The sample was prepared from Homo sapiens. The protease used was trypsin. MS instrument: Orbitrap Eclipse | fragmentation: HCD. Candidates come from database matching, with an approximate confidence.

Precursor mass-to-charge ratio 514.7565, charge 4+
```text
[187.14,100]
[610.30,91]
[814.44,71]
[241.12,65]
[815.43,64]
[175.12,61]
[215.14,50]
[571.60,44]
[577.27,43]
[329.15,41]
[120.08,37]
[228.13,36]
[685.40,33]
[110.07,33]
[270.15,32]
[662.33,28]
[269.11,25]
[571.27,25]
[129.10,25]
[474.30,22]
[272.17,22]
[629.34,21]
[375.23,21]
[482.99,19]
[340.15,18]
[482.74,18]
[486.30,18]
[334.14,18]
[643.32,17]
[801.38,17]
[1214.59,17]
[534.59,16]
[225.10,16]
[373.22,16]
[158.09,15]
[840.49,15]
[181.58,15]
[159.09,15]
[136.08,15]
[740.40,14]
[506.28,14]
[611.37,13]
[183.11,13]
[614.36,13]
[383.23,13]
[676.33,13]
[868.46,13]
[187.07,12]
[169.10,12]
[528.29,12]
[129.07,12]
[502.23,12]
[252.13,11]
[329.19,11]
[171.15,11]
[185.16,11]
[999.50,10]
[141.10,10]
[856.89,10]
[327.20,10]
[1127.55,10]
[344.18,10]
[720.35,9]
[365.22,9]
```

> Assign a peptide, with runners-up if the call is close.
AGVVQYSHSQMQEHVSLR
ID confidence: near certain, 99%

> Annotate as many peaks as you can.
110.07,immonium H
129.07,b2
136.08,immonium Y
158.09,y1-NH3
175.12,y1
228.13,b3
327.20,b4
375.23,y3
474.30,y4
482.74,y16(4+)
482.99,y16(4+) 13C
534.59,y13(3+)
577.27,y14(3+)
610.30,y15(3+)
611.37,y5
643.32,y16(3+)
662.33,y17(3+)
676.33,y11(2+)
740.40,y6
801.38,y13(2+)
856.89,y14-NH3(2+)
868.46,y7
999.50,y8
1214.59,y10